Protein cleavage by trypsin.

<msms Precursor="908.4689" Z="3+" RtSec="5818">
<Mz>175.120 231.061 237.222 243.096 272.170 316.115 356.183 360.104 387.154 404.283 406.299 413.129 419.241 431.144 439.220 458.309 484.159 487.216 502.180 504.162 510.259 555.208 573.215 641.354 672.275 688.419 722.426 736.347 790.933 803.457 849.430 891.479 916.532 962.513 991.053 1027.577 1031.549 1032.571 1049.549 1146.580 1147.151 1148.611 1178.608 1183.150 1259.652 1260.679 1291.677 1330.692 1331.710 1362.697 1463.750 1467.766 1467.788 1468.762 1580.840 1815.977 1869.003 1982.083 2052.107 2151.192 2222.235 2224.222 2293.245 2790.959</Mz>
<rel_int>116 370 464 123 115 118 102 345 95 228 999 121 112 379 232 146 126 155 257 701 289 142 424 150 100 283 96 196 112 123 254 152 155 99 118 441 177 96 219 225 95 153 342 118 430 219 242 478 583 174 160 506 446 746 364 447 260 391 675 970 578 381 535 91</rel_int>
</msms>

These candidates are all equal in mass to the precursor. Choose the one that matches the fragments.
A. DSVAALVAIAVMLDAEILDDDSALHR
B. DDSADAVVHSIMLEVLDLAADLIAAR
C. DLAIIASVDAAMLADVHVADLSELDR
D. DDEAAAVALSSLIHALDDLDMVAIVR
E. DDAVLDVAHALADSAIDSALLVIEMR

Which one? D, DDEAAAVALSSLIHALDDLDMVAIVR. Matched b and y ions per candidate: 1 for A, 3 for B, 1 for C, 24 for D and 2 for E.

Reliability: 99%
Fragment assignments:
175.120  y1
231.061  b2
316.115  DEA internal
360.104  b3
387.154  DEAA internal
413.129  b4-H2O
431.144  b4
458.309  y4
484.159  b5-H2O
502.180  b5
555.208  b6-H2O
573.215  b6
672.275  b7
688.419  y6
790.933  y14++
803.457  y7
916.532  y8
991.053  y18++
1031.549  y9
1146.580  y10
1147.151  y22++
1259.652  y11
1330.692  y12
1467.766  y13
1468.762  y13 isotope
1580.840  y14
2052.107  y19
2151.192  y20
2222.235  y21
2293.245  y22